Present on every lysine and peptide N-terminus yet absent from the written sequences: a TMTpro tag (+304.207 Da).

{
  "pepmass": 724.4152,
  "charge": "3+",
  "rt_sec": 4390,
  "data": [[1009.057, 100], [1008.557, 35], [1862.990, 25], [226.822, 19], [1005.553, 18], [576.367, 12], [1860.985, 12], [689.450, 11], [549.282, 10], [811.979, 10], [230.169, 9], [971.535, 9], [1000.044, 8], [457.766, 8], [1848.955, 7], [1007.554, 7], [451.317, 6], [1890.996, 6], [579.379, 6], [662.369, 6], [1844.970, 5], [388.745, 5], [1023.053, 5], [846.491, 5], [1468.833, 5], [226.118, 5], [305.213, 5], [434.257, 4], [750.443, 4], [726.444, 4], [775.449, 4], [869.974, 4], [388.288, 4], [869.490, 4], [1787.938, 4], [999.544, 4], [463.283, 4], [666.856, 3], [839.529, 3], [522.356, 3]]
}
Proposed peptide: EDLLASGRGELFGAK
Probability: 99%
Other contenders: none
Mods: only the fixed ones
Neutral mass: 2170.224 Da
Residues the ladder does not order: S6-E10
Interpreted peaks: 305.213 (tag ion), 434.257 (b1), 451.317 (y1), 522.356 (y2), 549.282 (b2), 579.379 (y3), 662.369 (b3), 666.856 (b10(2+)), 726.444 (y4), 775.449 (b4), 811.979 (y13(2+)), 839.529 (y5), 846.491 (b5), 869.490 (y14(2+)), 1008.557 (y7-17)

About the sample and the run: Proteolysis: trypsin. Instrument | Orbitrap Fusion Lumos.